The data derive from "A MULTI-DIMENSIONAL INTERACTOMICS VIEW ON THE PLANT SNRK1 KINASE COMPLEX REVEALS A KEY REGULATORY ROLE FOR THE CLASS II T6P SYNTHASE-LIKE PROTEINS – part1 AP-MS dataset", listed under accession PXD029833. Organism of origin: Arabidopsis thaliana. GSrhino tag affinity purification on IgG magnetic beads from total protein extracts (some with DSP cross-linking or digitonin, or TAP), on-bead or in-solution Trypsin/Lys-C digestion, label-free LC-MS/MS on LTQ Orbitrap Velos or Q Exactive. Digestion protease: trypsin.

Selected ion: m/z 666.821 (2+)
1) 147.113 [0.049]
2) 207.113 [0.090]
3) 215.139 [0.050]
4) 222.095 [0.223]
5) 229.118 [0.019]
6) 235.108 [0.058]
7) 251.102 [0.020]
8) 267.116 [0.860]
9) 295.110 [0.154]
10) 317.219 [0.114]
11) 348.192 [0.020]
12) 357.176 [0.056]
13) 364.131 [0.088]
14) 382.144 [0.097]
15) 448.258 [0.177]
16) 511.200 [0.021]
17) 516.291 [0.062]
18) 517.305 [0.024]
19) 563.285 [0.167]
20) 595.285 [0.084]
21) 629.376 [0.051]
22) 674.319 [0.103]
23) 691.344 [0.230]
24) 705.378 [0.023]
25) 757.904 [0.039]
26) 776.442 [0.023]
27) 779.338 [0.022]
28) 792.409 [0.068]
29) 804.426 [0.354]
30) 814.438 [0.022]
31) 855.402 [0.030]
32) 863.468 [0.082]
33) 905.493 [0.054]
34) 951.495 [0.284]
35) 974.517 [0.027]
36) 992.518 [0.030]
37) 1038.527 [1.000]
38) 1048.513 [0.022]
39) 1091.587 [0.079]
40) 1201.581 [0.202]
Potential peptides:
- MYSFLQDMGLK	0.99
PTMs: none
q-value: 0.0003
Protein: Alpha-2-macroglobulin (A2M, Q7SIH1)
Protein positions: 668-678
Species: Bos taurus
Observed mass: 1331.627 Da
Termini: one end was not made by the enzyme
Stretches of unproven order: G9-L10
Marked peaks: 1038.527 y9, 267.116 a2, 804.426 y7, 951.495 y8, 691.344 y6, 1201.581 y10, 448.258 y4, 563.285 y5, 295.110 b2, 317.219 y3, 674.319 y6-NH3, 382.144 b3, 207.113 SF-CO internal, 364.131 b3-H2O, 235.108 SF internal, 357.176 LQD internal, 147.113 y1, 511.200 b4-H2O, 251.102 YS internal, 348.192 SFL internal